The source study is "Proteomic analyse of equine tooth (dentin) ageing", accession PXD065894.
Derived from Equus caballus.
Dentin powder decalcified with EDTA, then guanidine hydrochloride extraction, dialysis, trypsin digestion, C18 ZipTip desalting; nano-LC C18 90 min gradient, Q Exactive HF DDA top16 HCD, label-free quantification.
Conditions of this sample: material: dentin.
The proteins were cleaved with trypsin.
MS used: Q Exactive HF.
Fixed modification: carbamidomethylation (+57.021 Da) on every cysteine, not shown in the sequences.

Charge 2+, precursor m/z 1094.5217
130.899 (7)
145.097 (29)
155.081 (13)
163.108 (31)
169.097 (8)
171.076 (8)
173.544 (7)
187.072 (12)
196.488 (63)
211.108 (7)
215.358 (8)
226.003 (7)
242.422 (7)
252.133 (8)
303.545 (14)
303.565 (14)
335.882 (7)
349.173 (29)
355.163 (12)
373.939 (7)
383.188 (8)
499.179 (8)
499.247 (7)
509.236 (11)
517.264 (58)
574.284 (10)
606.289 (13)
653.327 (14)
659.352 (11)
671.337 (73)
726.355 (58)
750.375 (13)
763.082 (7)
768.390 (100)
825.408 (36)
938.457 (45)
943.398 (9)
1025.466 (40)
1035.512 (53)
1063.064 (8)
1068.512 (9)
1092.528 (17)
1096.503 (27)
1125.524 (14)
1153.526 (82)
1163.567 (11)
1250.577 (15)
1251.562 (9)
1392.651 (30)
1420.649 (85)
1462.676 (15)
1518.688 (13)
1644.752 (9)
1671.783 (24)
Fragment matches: none made
Peptide candidates: not identified
Observed mass: 2187.029 Da